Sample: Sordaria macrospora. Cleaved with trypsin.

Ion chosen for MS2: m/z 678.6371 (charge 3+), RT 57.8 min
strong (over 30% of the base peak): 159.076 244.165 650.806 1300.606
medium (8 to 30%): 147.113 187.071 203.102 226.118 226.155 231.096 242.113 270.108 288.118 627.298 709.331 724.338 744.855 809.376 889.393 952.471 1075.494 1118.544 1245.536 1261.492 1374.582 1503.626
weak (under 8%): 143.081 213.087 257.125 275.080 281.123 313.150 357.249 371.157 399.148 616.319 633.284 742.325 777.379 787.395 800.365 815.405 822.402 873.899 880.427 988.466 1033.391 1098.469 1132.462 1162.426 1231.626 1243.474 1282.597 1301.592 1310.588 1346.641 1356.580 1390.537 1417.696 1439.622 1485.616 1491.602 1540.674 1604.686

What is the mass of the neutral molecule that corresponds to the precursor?
From (m/z − 1.00728) × 3 we get 2032.889 Da.

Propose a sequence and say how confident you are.
DATEEFEM(+15.99)LHDDEVIPK (almost certain, 99%)

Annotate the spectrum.
y1 147.11
a2 159.08
b2 187.07
y2-H2O 226.16
y2 244.17
b3-H2O 270.11
b3 288.12
y3 357.25
b4-H2O 399.15
y12++ 744.86
y13-CH4SO++ 777.38
y13-H2O++ 800.37
y13++ 809.38
y7 815.41
y14++ 873.90
y8 952.47
Likely also present: AATSGQAFPQSVFDHWER (3+), giving b2 143.08, y4 627.30, y5 742.33, y6 889.39, y7 988.47, y8 1075.49, y10 1300.61